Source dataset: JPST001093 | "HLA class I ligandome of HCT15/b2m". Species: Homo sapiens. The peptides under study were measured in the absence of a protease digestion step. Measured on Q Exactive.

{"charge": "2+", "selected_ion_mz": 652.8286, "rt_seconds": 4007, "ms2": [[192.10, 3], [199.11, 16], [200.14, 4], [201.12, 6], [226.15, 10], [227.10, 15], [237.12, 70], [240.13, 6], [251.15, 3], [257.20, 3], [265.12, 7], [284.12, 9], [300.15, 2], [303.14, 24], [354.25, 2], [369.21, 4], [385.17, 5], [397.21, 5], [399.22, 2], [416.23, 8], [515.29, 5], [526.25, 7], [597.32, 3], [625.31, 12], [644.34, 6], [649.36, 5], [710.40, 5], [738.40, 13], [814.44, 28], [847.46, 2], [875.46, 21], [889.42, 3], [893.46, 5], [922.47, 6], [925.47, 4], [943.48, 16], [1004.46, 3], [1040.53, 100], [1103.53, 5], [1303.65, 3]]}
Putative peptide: TYPEGLEVLHF
Assignment confidence: 99%
Modified residues: none
Chemical formula: C62H89N13O18
Monoisotopic mass: 1303.6449 Da
Precursor error: -1.7 ppm
Explained intensity: 75%
Protein: Centrosomal P4.1-associated protein (CPAP, Q9HC77)
Residues: 1219-1229
Protein's organism: Homo sapiens
Observed mass: 1303.643 Da
Fragment ions:
m/z 1040.53: y9
m/z 237.12: a2
m/z 814.44: y7
m/z 303.14: y2
m/z 199.11: int. PE-CO
m/z 943.48: y8
m/z 227.10: int. PE
m/z 625.31: int. PEGLEV
m/z 284.12: int. PEG
m/z 416.23: y3
m/z 265.12: b2
m/z 526.25: int. PEGLE
m/z 644.34: y5
m/z 515.29: y4
m/z 397.21: int. PEGL
m/z 925.47: y8-H2O
m/z 889.42: b8
m/z 251.15: int. LH
m/z 399.22: int. GLEV
m/z 300.15: int. EGL